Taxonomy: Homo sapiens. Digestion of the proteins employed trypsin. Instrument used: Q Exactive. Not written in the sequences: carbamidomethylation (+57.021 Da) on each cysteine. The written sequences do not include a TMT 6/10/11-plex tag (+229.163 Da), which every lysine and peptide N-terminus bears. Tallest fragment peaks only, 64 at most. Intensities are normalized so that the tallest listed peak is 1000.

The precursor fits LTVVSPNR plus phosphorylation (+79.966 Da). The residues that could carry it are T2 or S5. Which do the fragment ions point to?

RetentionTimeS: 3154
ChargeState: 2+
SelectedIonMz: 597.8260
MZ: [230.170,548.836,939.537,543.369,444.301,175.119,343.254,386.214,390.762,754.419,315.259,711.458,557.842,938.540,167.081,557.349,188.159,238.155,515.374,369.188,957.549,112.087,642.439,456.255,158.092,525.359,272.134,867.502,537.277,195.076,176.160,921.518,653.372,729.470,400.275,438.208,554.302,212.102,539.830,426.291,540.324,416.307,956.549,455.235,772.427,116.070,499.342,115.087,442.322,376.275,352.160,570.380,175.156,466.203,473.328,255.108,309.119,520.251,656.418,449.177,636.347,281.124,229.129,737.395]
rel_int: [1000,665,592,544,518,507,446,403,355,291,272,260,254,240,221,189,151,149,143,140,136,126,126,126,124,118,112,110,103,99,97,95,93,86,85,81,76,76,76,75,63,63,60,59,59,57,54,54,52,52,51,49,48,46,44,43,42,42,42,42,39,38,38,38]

With the modification at S5, the peptide reads LTVVS[Phospho]PNR. The ion evidence from b2 at 444.301, b3 at 543.369 and b4 at 642.439 matches a modified S5 and not a modification on T2.

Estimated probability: 99%
Fragment annotation: immonium R-NH3 = 112.087 | y1-NH3 = 158.092 | y1 = 175.119 | internal PN = 212.102 | cleaved tag = 230.170 | y2-NH3 = 272.134 | a1 = 315.259 | b1 = 343.254 | y3-NH3 = 369.188 | y3 = 386.214 | a2 = 416.307 | b2-H2O = 426.291 | b2 = 444.301 | y4-H3PO4 = 455.235 | a3 = 515.374 | b3-H2O = 525.359 | b3 = 543.369 | precursor-H3PO4++ = 548.836 | y5-H3PO4 = 554.302 | b4 = 642.439 | y6-H3PO4 = 653.372 | b5-H3PO4 = 711.458 | y7-H3PO4 = 754.419